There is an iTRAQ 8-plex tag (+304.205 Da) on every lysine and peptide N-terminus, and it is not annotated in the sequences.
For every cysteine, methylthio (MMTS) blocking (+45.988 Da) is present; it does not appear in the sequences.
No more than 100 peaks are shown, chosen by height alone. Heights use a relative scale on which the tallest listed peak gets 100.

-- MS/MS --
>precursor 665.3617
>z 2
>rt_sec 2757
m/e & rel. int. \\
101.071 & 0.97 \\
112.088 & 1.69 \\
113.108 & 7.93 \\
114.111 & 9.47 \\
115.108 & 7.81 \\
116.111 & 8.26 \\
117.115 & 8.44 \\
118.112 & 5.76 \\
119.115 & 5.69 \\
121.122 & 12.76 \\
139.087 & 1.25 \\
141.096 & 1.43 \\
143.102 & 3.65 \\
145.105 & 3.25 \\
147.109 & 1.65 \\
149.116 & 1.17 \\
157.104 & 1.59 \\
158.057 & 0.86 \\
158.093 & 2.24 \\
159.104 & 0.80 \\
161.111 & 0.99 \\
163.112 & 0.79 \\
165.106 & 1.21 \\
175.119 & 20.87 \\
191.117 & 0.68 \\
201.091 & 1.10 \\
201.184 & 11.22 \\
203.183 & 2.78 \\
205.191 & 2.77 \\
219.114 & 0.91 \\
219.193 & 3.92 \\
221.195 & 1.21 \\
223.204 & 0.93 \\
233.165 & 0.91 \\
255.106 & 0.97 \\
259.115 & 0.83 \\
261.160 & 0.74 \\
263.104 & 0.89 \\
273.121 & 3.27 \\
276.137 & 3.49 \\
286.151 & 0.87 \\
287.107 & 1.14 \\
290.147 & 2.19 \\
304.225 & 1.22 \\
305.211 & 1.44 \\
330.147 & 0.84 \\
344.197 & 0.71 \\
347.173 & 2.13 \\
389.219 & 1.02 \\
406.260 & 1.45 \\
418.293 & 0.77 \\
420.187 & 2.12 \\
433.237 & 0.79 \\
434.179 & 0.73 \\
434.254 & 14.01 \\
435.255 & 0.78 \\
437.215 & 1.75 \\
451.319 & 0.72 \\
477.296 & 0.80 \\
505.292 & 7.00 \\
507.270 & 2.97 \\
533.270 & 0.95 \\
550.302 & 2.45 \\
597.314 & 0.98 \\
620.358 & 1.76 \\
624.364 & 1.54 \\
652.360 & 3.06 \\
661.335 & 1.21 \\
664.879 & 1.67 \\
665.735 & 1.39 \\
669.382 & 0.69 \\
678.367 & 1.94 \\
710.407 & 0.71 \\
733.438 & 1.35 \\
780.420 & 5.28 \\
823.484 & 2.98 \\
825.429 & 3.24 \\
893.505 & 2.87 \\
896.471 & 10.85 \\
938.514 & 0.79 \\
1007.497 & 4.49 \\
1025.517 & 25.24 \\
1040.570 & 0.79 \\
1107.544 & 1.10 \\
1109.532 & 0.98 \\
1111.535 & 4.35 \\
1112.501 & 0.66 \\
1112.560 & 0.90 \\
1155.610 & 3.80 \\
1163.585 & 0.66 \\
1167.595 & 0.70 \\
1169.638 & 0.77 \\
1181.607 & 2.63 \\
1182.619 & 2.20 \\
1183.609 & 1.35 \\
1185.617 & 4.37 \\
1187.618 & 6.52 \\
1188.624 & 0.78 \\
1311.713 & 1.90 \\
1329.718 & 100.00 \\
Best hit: EAFQLFDR, probability 99%
Modifications: only the fixed ones; Elemental formula: C54[13C]7H92N15[15N]O17; Calculated mass: 1328.7032 Da; Intensity explained: 67%; Bonds covered: 7 of 7; Protein match: Myosin light polypeptide 6 (MYL6, P60660); Location: 14-21; Protein's organism: Homo sapiens
Identified fragments: y1 175.119, y2 290.147, y3 437.215, y4 550.302, y5 678.367, y6 825.429, y7 896.471, b1 434.254, b2 505.292, b3 652.360, b4 780.420, b5 893.505, b6 1040.570, b7 1155.610, y1-NH3 158.093, y2-NH3 273.121, y3-NH3 420.187, y4-NH3 533.270, y5-NH3 661.335, a1 406.260, a2 477.296, a3 624.364, precursor 1329.718, internal AFQ 347.173, internal FQL 389.219, immonium Q 101.071, immonium R-NH3 112.088, intact tag 305.211, tag reporter 113.108, tag reporter 114.111, tag reporter 115.108, tag reporter 116.111, tag reporter 117.115, tag reporter 118.112, tag reporter 119.115, tag reporter 121.122, b1 M+1 435.255

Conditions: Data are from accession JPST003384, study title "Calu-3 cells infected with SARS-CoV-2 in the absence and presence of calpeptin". The sample analysed here came from Homo sapiens. Recorded for this sample: strain: Calu-3; material: cells. The peptides result from digestion with trypsin. Instrument for these spectra: TripleTOF 5600.